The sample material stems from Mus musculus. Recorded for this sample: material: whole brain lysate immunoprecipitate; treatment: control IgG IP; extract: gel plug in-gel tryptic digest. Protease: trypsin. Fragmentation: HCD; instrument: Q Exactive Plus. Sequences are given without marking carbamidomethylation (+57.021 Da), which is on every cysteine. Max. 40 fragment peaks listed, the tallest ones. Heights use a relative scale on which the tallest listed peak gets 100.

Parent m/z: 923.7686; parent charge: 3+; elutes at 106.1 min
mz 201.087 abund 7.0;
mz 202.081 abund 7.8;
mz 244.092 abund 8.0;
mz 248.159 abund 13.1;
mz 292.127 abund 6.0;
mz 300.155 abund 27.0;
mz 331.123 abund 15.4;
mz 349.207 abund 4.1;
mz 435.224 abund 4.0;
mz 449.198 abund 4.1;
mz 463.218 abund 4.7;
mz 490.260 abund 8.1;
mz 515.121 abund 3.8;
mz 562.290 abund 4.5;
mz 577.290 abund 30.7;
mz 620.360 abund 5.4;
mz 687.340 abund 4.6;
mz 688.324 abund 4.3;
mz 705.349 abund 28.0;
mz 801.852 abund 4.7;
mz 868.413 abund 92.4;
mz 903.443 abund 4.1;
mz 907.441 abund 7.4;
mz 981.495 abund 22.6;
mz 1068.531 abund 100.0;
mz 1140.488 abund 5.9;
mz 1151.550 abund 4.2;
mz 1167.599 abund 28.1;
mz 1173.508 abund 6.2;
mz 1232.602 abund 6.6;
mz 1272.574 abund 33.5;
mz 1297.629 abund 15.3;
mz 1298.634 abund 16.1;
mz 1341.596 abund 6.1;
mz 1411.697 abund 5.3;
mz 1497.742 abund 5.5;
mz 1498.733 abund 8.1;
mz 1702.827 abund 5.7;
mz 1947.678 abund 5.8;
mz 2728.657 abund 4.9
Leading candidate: ALDYVQDHSSGVSNEVSIYQSSIDR, probability 0.99
Modifications: none
Formula: C117H181N33O45
Mass error: -1.8 ppm
Explained intensity: 77%
Cleavages seen: 12 of 24
Neutral mass: 2768.284 Da
Order not shown by the fragments: A1-D3, Q6-G11, S13-E15, S22-R25
Ions assigned: y(4) = 490.260 | y(5) = 577.290 | y(6) = 705.349 | y(7) = 868.413 | y(8) = 981.495 | y(9) = 1068.531 | y(10) = 1167.599 | b(3) = 300.155 | b(4) = 463.218 | b(5) = 562.290 | b(11) = 1173.508 | b(12) = 1272.574 | b(15) 2+ = 801.852 | y(6)-H2O = 687.340 | y(6)-NH3 = 688.324 | b(13)-H2O = 1341.596 | a(4) = 435.224 | int. SN = 202.081 | int. QD = 244.092 | int. YQ = 292.127 | int. SNE = 331.123